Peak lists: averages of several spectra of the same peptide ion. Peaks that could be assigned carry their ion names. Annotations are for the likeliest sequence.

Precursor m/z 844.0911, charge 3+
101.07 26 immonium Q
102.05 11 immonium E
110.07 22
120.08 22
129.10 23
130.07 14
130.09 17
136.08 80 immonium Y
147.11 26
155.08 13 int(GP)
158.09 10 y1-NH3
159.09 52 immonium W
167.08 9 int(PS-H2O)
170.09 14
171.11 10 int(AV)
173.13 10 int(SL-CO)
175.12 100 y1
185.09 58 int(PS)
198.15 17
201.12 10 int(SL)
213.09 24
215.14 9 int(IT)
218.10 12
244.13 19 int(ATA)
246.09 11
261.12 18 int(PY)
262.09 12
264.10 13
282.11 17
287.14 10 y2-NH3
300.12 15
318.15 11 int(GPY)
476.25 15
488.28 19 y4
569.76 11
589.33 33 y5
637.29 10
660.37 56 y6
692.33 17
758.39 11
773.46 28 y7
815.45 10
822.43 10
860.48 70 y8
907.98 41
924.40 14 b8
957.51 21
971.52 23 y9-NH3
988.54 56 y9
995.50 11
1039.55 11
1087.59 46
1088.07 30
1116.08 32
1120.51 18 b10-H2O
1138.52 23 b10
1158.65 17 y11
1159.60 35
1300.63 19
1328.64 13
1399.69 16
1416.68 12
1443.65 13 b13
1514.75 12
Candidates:
1. DPSGPYVWITYAAVQSLATALER, carrying a sodium ion in place of a proton (+21.982 Da) at an undetermined site	99%
Protein match: Leucine-specific-binding protein (livK, P04816)
Protein positions: 294-316

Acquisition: The specimen is from Escherichia coli. Fragmentation was done with HCD.